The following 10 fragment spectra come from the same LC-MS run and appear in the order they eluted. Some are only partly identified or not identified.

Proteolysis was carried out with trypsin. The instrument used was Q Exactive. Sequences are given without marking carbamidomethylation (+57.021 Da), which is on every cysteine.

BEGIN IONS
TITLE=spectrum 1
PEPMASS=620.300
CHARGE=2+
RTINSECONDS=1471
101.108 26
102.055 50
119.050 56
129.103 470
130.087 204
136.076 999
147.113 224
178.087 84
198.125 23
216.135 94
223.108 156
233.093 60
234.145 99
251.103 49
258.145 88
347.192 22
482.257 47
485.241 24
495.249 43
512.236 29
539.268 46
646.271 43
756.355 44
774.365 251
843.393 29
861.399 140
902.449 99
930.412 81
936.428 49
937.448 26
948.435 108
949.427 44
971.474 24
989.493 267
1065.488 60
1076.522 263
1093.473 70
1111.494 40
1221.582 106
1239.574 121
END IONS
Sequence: YSSKYELAEK and a sodium ion in place of a proton (+21.982 Da), position not fixed by the fragments, 0.90
Identified fragments: y1 = 147.113, y3 = 347.192, y6 = 774.365, y8 = 989.493, y8++ = 495.249, y9 = 1076.522, b2 = 251.103, b9 = 1093.473, y1-H2O = 129.103, y1-NH3 = 130.087, y2-H2O = 258.145, y6-H2O = 756.355, y8-H2O = 971.474, b2-H2O = 233.093, a2 = 223.108, a9 = 1065.488, internal SK-H2O = 198.125, internal SK = 216.135, imm K = 101.108, imm E = 102.055, imm Y = 136.076

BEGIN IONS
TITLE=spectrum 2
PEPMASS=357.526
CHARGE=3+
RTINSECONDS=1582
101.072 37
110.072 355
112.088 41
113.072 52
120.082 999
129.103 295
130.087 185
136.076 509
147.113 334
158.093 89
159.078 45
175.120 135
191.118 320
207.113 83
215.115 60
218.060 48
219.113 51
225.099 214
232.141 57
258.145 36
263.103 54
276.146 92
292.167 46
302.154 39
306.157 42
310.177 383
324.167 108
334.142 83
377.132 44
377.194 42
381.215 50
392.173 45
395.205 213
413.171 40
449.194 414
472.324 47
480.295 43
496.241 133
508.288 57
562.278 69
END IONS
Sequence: HSVALIGCGR as its M+1 isotope, 0.99
Calculated monoisotopic mass: 1068.5498 Da
Identified fragments: y1 = 175.120, y2 = 232.141, y3 = 392.173, y4 = 449.194, y5 = 562.278, b2 = 225.099, b3 = 324.167, b4 = 395.205, b5 = 508.288, y1-NH3 = 158.093, y2-NH3 = 215.115, b3-H2O = 306.157, b4-H2O = 377.194, a5 = 480.295, internal SVA = 258.145, imm H = 110.072, imm R-NH3 = 112.088

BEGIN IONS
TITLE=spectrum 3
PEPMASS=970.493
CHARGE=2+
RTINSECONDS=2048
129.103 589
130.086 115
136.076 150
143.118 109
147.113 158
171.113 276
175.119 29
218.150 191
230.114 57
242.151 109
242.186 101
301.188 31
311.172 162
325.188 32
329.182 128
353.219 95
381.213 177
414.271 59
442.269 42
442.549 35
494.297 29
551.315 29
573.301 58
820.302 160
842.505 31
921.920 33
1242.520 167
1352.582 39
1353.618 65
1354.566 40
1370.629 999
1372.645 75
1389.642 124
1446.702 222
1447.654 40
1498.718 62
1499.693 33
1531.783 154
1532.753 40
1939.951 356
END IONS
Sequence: VAASLKPQQEEADGIYAK, carrying a sodium ion in place of a proton (+21.982 Da) at an undetermined site, 0.90
Identified fragments: y1 = 147.113, y2 = 218.150, y3 = 381.213, y4 = 494.297, y5 = 551.315, y12 = 1370.629, y13 = 1498.718, b2 = 171.113, b3 = 242.151, b4 = 329.182, b5 = 442.269, b14 = 1446.702, y1-H2O = 129.103, y1-NH3 = 130.086, b4-H2O = 311.172, b13-NH3 = 1372.645, a2 = 143.118, a4 = 301.188, a5 = 414.271, internal AAS = 230.114, internal LK = 242.186, imm Y = 136.076

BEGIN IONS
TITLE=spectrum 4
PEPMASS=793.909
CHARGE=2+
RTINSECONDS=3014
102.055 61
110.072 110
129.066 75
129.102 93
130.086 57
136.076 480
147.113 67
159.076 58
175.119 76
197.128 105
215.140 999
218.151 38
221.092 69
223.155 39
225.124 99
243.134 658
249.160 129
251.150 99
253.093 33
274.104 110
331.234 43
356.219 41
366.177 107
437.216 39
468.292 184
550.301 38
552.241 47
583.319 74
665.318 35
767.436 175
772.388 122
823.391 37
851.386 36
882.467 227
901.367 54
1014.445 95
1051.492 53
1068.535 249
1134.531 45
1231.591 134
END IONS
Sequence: EIIYGEN[Deamidated]ALDHLAK, 0.99
Calculated monoisotopic mass: 1585.7988 Da
Identified fragments: y1 = 147.113, y2 = 218.151, y3 = 331.234, y4 = 468.292, y5 = 583.319, y7 = 767.436, y8 = 882.467, y10 = 1068.535, y11 = 1231.591, b2 = 243.134, b3 = 356.219, y1-H2O = 129.102, y1-NH3 = 130.086, y10-NH3 = 1051.492, b2-H2O = 225.124, a1 = 102.055, a2 = 215.140, internal YG = 221.092, internal HL-CO = 223.155, internal HL = 251.150, internal DH = 253.093, internal LDH = 366.177, internal ALDH = 437.216, imm H = 110.072, imm Y = 136.076

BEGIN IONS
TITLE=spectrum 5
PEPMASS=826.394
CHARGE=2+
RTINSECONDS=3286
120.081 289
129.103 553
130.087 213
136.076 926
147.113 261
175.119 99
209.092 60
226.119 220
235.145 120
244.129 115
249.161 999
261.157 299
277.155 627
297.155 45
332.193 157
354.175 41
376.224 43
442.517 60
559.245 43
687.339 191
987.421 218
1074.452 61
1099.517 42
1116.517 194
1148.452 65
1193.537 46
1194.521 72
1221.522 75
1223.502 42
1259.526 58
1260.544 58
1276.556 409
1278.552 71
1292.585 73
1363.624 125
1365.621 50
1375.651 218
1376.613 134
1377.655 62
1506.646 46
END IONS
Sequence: IYVCSNLDSFVANK with a sodium ion in place of a proton (+21.982 Da); the site is not settled, 0.90
Identified fragments: y1 = 147.113, y2 = 261.157, y3 = 332.193, y11 = 1276.556, b2 = 277.155, b3 = 376.224, b8 = 987.421, b9 = 1074.452, b10 = 1221.522, y1-H2O = 129.103, y1-NH3 = 130.087, y2-NH3 = 244.129, y10-NH3 = 1099.517, y11-NH3 = 1259.526, a2 = 249.161, a10 = 1193.537, imm F = 120.081, imm Y = 136.076

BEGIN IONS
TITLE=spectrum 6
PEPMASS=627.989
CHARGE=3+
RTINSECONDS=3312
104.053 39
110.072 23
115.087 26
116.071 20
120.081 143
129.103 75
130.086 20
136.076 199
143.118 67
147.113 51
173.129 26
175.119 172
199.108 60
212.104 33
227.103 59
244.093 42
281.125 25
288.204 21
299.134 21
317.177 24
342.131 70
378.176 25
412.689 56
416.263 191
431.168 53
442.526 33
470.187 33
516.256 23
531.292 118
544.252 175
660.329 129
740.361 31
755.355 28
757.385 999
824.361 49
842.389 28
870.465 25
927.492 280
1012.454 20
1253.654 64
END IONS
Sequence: YGGH[Oxidation]LPNSIGIPEDQLR, 0.70
Identified fragments: y1 = 175.119, y2 = 288.204, y3 = 416.263, y4 = 531.292, y5 = 660.329, y6 = 757.385, y7 = 870.465, y8 = 927.492, b4 = 431.168, b5 = 544.252, b7 = 755.355, b7++ = 378.176, b8 = 842.389, y6-NH3 = 740.361, b8-H2O = 824.361, b8-H2O++ = 412.689, a5 = 516.256, internal PE-CO = 199.108, internal PN = 212.104, internal PE = 227.103, internal DQ = 244.093, internal PNS-H2O = 281.125, internal PNS = 299.134, internal PED = 342.131, internal PEDQ = 470.187, imm H = 110.072, imm Y = 136.076

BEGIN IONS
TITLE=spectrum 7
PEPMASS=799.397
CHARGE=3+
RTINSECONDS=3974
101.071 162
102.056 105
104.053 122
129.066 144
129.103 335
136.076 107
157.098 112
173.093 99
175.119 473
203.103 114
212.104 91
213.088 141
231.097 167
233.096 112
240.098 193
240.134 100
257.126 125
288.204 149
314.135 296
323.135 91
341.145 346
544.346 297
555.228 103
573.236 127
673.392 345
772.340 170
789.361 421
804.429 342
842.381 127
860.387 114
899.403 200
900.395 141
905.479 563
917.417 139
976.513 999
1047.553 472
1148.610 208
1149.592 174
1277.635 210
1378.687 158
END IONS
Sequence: QQTMTQAAGVTETAATM[Oxidation]EEIIR, 0.90
Calculated monoisotopic mass: 2395.1359 Da
Identified fragments: y1 = 175.119, y2 = 288.204, b2 = 257.126, b7 = 789.361, b8 = 860.387, b9 = 917.417, b2-NH3 = 240.098, b3-NH3 = 341.145, b5-NH3 = 573.236, b7-NH3 = 772.340, b8-H2O = 842.381, b9-H2O = 899.403, b9-NH3 = 900.395, a1 = 101.071, imm E = 102.056, imm M = 104.053

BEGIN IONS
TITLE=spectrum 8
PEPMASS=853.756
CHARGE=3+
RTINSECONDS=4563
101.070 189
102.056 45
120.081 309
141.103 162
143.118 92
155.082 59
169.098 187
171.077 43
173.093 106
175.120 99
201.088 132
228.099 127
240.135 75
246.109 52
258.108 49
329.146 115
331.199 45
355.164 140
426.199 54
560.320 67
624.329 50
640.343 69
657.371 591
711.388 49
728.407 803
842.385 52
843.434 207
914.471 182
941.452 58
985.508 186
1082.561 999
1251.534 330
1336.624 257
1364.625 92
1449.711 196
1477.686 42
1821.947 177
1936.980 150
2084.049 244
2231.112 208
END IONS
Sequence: AEQFFDSTFVGILPAADAPGINTR, carrying a sodium ion in place of a proton (+21.982 Da) at an undetermined site, 0.90
Identified fragments: y1 = 175.120, y5 = 560.320, y6 = 657.371, y7 = 728.407, y8 = 843.434, y9 = 914.471, y10 = 985.508, y11 = 1082.561, y19 = 1936.980, y20 = 2084.049, y21 = 2231.112, b2 = 201.088, b3 = 329.146, b11 = 1251.534, b12 = 1364.625, y6-NH3 = 640.343, a2 = 173.093, a12 = 1336.624, internal PA-CO = 141.103, internal PG = 155.082, internal PA = 169.098, internal PAA = 240.135, internal EQ = 258.108, internal PAAD = 355.164, internal PAADA = 426.199, imm Q = 101.070, imm E = 102.056, imm F = 120.081

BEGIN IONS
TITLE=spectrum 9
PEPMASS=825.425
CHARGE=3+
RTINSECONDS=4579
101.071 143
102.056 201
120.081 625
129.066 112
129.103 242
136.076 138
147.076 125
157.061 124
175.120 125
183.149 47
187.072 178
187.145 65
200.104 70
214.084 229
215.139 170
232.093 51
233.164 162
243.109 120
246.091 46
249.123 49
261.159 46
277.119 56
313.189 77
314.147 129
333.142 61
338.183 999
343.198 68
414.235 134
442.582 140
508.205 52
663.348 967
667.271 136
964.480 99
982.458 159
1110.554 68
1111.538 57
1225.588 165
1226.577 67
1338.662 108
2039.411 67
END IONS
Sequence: SSGEFITLQAVIDKGFDPIDYR as its M+3 isotope, 0.90
Calculated monoisotopic mass: 2470.2380 Da
Identified fragments: y1 = 175.120, y2 = 338.183, y5 = 663.348, y8 = 982.458, y9 = 1110.554, y10 = 1225.588, y11 = 1338.662, b3 = 232.093, b5 = 508.205, b2-H2O = 157.061, b3-H2O = 214.084, a2 = 147.076, internal GE = 187.072, internal IT-CO = 187.145, internal QA = 200.104, internal IT = 215.139, internal FI-CO = 233.164, internal EF-CO = 249.123, internal FI = 261.159, internal EF = 277.119, internal LQA = 313.189, internal TLQ = 343.198, internal TLQA = 414.235, imm Q = 101.071, imm E = 102.056, imm F = 120.081, imm Y = 136.076

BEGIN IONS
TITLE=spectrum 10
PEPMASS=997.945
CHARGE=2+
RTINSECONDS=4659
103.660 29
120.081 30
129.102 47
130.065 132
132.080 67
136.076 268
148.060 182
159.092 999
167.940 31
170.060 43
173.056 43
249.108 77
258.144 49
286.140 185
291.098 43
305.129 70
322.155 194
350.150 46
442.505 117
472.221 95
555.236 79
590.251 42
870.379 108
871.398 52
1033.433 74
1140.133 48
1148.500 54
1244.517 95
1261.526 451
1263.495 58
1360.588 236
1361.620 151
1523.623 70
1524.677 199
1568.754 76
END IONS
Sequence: DGIWYVNNYSVENLGTE + a sodium ion in place of a proton (+21.982 Da) (site open), 0.90
Identified fragments: y1 = 148.060, y2 = 249.108, y8 = 870.379, y9 = 1033.433, y11 = 1261.526, y12 = 1360.588, b2 = 173.056, b3 = 286.140, b4 = 472.221, y11-NH3 = 1244.517, a3 = 258.144, internal WY-CO = 322.155, internal WY = 350.150, imm Y = 136.076, imm W = 159.092